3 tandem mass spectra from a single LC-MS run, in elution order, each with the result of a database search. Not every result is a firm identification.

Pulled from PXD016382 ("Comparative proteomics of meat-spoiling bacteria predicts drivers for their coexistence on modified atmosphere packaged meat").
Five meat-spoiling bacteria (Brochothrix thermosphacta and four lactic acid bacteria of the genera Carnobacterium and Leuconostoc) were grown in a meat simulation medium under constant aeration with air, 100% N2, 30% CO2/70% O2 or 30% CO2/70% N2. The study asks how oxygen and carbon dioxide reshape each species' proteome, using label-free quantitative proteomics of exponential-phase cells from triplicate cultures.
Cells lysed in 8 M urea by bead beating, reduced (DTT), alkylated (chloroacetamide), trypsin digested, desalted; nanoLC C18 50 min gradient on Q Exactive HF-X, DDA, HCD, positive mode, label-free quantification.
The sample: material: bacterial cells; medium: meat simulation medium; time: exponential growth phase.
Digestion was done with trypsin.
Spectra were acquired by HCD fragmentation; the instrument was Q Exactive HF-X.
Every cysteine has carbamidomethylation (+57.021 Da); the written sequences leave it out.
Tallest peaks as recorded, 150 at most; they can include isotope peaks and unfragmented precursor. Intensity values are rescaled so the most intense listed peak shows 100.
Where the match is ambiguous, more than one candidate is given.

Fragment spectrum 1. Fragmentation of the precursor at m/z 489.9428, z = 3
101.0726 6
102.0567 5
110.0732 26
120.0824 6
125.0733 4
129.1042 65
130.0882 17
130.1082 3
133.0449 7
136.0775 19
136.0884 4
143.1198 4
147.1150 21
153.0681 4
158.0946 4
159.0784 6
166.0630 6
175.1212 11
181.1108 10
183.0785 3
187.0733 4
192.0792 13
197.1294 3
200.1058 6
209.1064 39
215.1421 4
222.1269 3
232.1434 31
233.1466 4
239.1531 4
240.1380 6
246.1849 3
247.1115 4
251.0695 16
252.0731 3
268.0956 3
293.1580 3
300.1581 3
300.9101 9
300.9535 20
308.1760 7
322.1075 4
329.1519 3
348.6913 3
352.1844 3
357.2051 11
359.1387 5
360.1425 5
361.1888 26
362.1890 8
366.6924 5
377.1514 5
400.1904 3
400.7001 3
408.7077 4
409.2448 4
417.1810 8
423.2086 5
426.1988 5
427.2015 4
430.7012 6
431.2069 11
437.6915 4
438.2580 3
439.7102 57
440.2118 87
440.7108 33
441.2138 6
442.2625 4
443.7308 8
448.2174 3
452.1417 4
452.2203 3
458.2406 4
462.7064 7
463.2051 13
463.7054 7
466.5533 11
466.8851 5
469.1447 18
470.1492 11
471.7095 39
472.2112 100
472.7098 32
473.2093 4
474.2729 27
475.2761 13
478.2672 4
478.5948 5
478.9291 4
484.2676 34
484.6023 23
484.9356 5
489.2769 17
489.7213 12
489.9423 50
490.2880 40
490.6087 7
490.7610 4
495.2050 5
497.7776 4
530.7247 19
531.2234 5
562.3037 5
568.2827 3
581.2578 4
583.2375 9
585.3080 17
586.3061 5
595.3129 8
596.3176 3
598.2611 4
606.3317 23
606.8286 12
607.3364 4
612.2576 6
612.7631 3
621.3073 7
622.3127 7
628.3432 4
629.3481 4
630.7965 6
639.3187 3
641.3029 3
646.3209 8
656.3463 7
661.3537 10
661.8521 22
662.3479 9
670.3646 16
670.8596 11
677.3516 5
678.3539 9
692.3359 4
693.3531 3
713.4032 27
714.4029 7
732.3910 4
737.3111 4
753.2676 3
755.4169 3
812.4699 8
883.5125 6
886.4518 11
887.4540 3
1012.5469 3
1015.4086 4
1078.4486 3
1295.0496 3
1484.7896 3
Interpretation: KQAQEAVKD[Dehydrated]EAIR, probability 60% or KQAQEAVKDE[Dehydrated]AIR, probability 30%
The fragments leave the site open.
Precursor neutral mass: 1466.807 Da
Peaks accounted for, assuming the first: 101.0726 immonium Q, 102.0567 immonium E, 120.0824 b2-H2O++, 158.0946 y1-NH3+, 175.1212 y1+, 239.1531 b2-H2O+, 240.1380 b2-NH3+, 293.1580 b5++, 348.6913 y6-NH3++, 357.2051 y6++, 438.2580 b4-H2O+, 442.2625 b8++, 484.2676 prec-NH3+++, 484.6023 prec-NH3+++ M+1, 484.9356 prec-NH3+++ M+2, 489.9423 prec+++, 497.7776 y9-H2O++, 562.3037 y10-NH3++, 568.2827 b5-NH3+, 585.3080 b5+, 586.3061 b5+ M+1, 606.3317 y11++, 606.8286 y11++ M+1, 639.3187 b6-NH3+, 656.3463 b6+, 661.3537 y12-H2O++, 661.8521 y12-NH3++, 662.3479 y12-NH3++ M+1, 670.3646 y12++, 713.4032 y6+, 714.4029 y6+ M+1, 755.4169 b7+, 812.4699 y7+, 883.5125 b8+, 1012.5469 y9+

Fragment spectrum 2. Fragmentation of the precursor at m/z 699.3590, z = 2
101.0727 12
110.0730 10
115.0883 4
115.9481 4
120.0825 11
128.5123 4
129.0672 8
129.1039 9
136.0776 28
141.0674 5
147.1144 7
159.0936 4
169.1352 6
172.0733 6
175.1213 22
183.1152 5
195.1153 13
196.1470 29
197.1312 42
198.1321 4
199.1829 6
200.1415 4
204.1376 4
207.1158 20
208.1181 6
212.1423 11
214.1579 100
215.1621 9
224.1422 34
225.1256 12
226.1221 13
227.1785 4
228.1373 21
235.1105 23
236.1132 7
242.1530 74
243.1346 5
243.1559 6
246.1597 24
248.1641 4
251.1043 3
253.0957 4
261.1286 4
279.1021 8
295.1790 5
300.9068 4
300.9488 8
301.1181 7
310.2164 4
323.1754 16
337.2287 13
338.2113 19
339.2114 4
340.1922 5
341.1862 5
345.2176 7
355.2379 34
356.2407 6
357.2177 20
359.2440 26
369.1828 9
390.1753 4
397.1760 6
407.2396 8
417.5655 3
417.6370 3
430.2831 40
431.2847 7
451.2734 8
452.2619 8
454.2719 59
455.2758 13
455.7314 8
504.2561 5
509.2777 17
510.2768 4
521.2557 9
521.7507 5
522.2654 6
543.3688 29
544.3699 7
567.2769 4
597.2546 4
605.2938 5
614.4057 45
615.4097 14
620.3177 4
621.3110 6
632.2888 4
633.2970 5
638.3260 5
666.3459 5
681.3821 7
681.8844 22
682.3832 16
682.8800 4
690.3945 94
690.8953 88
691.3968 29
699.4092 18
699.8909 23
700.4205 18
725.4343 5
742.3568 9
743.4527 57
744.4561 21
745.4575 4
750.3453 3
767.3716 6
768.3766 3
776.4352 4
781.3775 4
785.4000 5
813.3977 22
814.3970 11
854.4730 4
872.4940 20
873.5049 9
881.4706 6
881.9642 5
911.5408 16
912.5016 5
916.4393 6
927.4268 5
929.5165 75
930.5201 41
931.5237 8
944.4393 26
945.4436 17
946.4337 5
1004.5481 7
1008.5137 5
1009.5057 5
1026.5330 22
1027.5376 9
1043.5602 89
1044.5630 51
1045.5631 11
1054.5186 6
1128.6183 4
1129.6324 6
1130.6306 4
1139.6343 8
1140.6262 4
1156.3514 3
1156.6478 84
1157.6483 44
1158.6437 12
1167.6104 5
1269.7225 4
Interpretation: YDVNLHAMPPQI, probability 80%
Precursor neutral mass: 1396.703 Da
Peaks accounted for: 101.0727 immonium Q, 110.0730 immonium H, 136.0776 immonium Y, 242.1530 y2-H2O+, 243.1346 y2-NH3+, 243.1559 y2-H2O+ M+1, 251.1043 a2+, 279.1021 b2+, 340.1922 y3-NH3+, 357.2177 y3+, 454.2719 y4+, 455.2758 y4+ M+1, 521.2557 b9++, 605.2938 b5+, 742.3568 b6+, 785.4000 a7+, 813.3977 b7+, 814.3970 b7+ M+1, 916.4393 a8+, 927.4268 b8-NH3+, 944.4393 b8+, 945.4436 b8+ M+1

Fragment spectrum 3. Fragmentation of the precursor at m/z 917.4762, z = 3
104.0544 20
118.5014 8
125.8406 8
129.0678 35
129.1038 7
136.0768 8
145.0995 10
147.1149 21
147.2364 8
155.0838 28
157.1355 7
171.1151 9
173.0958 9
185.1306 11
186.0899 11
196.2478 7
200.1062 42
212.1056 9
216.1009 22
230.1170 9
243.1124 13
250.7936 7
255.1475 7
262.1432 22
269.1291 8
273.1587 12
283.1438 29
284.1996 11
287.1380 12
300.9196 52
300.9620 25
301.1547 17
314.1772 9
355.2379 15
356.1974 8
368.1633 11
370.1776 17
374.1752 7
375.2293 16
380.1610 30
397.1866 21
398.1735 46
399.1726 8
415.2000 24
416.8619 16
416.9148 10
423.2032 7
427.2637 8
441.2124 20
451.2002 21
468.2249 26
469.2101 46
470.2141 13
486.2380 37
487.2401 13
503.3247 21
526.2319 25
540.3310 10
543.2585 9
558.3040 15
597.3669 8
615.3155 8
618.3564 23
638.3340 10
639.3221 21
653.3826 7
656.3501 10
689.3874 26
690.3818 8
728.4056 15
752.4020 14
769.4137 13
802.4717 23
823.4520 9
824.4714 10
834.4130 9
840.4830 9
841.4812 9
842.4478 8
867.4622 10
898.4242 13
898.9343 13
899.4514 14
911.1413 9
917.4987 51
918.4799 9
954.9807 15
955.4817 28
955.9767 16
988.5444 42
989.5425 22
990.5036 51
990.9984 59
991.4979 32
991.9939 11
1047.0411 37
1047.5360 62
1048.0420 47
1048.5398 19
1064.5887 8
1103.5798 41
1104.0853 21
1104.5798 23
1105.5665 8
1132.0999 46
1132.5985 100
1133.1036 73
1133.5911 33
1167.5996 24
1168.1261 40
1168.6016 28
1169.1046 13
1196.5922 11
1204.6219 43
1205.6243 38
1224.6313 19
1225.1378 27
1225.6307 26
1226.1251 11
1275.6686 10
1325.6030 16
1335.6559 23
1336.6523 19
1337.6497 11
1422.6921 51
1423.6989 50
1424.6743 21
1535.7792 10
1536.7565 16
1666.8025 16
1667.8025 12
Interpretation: AGATNAGLLALEMLSMTDGEIADKLDK as its M+2 isotope, probability 99%
PTMs: none | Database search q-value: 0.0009 | Precursor neutral mass: 2749.407 Da (M+2 peak)
Peaks accounted for: 104.0544 immonium M, 129.0678 b2+, 129.1038 y1-H2O+, 145.0995 int AT-CO, 147.1149 y1+, 155.0838 int AT-H2O, 157.1355 int LA-CO, 171.1151 int GL, 173.0958 int AT, 185.1306 int LA, 186.0899 int NA, 200.1062 b3+, 212.1056 int GAT-H2O, 216.1009 int TN, 230.1170 int GAT, 243.1124 int NAG, 262.1432 y2+, 269.1291 int ATN-H2O, 273.1587 a4+, 283.1438 b4-H2O+, 284.1996 int GLL, 287.1380 int ATN, 301.1547 b4+, 314.1772 int ALE, 355.2379 int AGLL, 356.1974 int NAGL, 375.2293 y3+, 397.1866 b5-H2O+, 398.1735 b5-NH3+, 415.2000 b5+, 427.2637 int LALE, 468.2249 b6-H2O+, 469.2101 b6-NH3+, 470.2141 b6-NH3+ M+1, 486.2380 b6+, 487.2401 b6+ M+1, 503.3247 y4+, 526.2319 b7-NH3+, 543.2585 b7+, 618.3564 y5+, 638.3340 b8-H2O+, 639.3221 b8-NH3+, 656.3501 b8+, 689.3874 y6+, 752.4020 b9-NH3+, 802.4717 y7+, 823.4520 b10-NH3+, 840.4830 b10+, 841.4812 b10+ M+1, 898.4242 y16++, 911.1413 prec-NH3+++, 954.9807 y17++, 955.4817 y17++ M+1, 955.9767 y17++ M+2, 988.5444 y9+, 989.5425 y9+ M+1, 990.5036 y18++, 990.9984 y18++ M+1, 991.4979 y18++ M+2, 991.9939 y18++ M+3, 1047.0411 y19++, 1047.5360 y19++ M+1, 1048.0420 y19++ M+2, 1048.5398 y19++ M+3, 1064.5887 b12-H2O+, 1103.5798 y10+, 1104.5798 y10+ M+1, 1132.0999 y21++, 1132.5985 y21++ M+1, 1133.1036 y21++ M+2, 1167.5996 y22++, 1204.6219 y11+, 1205.6243 y11+ M+1, 1224.6313 y23++, 1225.1378 y23++ M+1, 1225.6307 y23++ M+2, 1226.1251 y23++ M+3, 1335.6559 y12+, 1336.6523 y12+ M+1, 1337.6497 y12+ M+2, 1422.6921 y13+, 1423.6989 y13+ M+1, 1535.7792 y14+, 1666.8025 y15+, 1667.8025 y15+ M+1